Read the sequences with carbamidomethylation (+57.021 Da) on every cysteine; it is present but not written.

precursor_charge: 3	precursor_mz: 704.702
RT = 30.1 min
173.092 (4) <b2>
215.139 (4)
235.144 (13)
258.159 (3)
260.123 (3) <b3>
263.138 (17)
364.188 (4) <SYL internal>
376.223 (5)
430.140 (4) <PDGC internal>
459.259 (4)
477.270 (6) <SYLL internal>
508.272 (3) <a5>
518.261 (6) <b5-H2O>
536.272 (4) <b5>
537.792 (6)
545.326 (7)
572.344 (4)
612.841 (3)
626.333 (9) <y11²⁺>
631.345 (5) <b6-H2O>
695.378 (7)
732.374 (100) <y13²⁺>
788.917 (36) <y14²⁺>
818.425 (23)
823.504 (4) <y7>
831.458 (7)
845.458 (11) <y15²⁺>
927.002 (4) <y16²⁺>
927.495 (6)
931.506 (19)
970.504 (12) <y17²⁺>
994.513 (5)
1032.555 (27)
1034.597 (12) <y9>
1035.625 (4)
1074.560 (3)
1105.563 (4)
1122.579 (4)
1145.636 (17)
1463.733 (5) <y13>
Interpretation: TASYLLPDGCPNPNKVIPR
Confidence in the match: 0.90
Close rivals: nothing close
Modifications: only the fixed ones
Molecular formula: C93H150N26O28S
Calculated monoisotopic mass: 2111.0834 Da
Backbone bonds with an ion: 8 of 18
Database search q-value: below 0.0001
Protein: Peptidyl-prolyl cis-trans isomerase (cypB, A0A0D8FTG1)
Stretches of unproven order: T1-A2, P7-D8, G9-C10, P11-N12, P13-R19

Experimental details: Species of origin: Ferrimicrobium acidiphilum DSM 19497. The digest was prepared with trypsin. Fragmentation by HCD; spectra measured on Orbitrap Fusion.